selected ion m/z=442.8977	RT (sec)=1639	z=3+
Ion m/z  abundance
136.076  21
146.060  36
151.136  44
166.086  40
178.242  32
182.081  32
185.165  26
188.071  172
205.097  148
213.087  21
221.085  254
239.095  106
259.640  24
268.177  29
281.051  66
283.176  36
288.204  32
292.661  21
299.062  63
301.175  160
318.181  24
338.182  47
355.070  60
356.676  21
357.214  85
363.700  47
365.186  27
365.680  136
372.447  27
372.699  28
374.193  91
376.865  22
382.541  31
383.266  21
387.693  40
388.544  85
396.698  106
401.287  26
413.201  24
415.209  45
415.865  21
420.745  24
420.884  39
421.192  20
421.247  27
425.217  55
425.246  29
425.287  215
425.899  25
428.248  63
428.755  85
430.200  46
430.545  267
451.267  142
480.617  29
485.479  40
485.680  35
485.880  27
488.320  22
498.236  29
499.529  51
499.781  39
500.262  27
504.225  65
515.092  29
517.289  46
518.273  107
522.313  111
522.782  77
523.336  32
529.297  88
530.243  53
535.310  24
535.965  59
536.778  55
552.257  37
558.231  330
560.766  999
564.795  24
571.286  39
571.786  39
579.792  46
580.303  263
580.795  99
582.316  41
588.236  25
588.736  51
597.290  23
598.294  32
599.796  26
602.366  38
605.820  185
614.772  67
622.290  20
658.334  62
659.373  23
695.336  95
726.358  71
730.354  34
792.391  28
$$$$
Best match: KRYSPDELRY (confidence 0.99)
Error: -1.2 ppm
Intensity explained: 15%
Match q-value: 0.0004
Protein: PHD finger protein 10 (PHF10, Q8WUB8)
Protein positions: 267-276
Taxon: Homo sapiens
Precursor neutral mass: 1325.671 Da
Order taken from the database: R2-S4
Identified fragments:
451.267	y3
365.680	b6-NH3++
518.273	b4-NH3
396.698	y6++
695.336	y5
374.193	b6++
338.182	y2
517.289	b4-H2O
430.200	b7-NH3++
387.693	y6-H2O++
730.354	b6-NH3
182.081	y1
268.177	b2-NH3
792.391	y6
365.186	b6-H2O++
599.796	y9++
259.640	b4-NH3++
564.795	b9-NH3++
136.076	Imm-Y

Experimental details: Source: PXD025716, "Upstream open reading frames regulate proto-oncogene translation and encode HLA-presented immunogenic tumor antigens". Sample from Homo sapiens. The sample: material: CD34-enriched hematopoietic progenitor cells from mobilized blood; clinical group: benign (no hematological malignancy); extract: HLA class I peptides (W6/32 immunoaffinity); method: nano-LC-MS/MS, Orbitrap Fusion Lumos, CID, positive. Data were acquired on peptides that had not been treated with a protease. MS/MS fragmentation: CID.